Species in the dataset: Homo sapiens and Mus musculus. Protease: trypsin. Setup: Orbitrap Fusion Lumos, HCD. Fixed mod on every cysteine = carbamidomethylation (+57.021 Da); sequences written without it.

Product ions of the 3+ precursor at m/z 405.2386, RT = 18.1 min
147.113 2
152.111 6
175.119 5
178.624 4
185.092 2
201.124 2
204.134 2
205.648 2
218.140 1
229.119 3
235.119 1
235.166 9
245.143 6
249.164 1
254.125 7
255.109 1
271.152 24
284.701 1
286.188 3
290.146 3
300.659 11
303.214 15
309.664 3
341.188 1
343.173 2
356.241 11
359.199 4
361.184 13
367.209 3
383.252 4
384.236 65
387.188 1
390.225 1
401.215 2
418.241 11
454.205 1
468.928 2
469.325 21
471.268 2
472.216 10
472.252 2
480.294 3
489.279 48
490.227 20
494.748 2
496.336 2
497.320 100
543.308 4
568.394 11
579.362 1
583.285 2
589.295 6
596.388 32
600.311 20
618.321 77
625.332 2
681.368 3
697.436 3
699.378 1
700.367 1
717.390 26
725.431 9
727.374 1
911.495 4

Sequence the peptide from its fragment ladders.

Precursor (3+) at m/z 405.2386: neutral mass 1212.694 Da.

y-ion series, C-terminus onward, starting at 19.018 (water plus a proton):
y1 147.113: +128.095 = K
y2 303.214: +156.101 = R
y3 418.241: +115.027 = D
y4 489.279: +71.038 = A
y5 618.321: +129.042 = E
y6 717.390: +99.069 = V
MH+ - last y ion: 496.31 = a gap that this step does not resolve

Starting from a proton (1.007), the b series reads from the N-terminus:
b2 271.152: +270.145 = perhaps N + R (order unknown)
b3 384.236: +113.084 = L/I
b4 497.320: +113.084 = L/I
b5 596.388: +99.068 = V
b6 725.431: +129.043 = E
b? 911.495: +186.064 = perhaps W, or A + D, or E + G (order unknown)
What remains between the final b ion and the whole peptide (MH+, less water)? 284.20 = perhaps K + R (order unknown)

Sequence with mass gaps: [270.145 Da]LLVEADRK. L = Leu or Ile.

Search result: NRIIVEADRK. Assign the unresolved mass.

NR weighs 270.144, for the gap of 270.145.
Total: 1212.694 Da calculated, 1212.694 Da from the precursor.

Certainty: 99%
Fragment matches: 147.113 is y_1+, 152.111 is y_2++, 201.124 is int VE-CO, 229.119 is int VE, 245.143 is y_4++, 249.164 is b_4++, 254.125 is b_2-NH3+, 271.152 is b_2+, 286.188 is y_2-NH3+, 300.659 is y_5-H2O++, 303.214 is y_2+, 309.664 is y_5++, 343.173 is int ADR, 356.241 is a_3+, 359.199 is y_6++, 367.209 is b_3-NH3+, 384.236 is b_3+, 390.225 is b_7-NH3++, 401.215 is y_3-NH3+, 418.241 is y_3+, 469.325 is a_4+, 471.268 is y_4-H2O+, 472.216 is int EADR, 472.252 is y_4-NH3+, 480.294 is b_4-NH3+, 489.279 is y_4+, 497.320 is b_4+, 568.394 is a_5+, 579.362 is b_5-NH3+, 596.388 is b_5+, 600.311 is y_5-H2O+, 618.321 is y_5+, 697.436 is a_6+, 699.378 is y_6-H2O+, 700.367 is y_6-NH3+, 717.390 is y_6+, 725.431 is b_6+, 911.495 is b_8+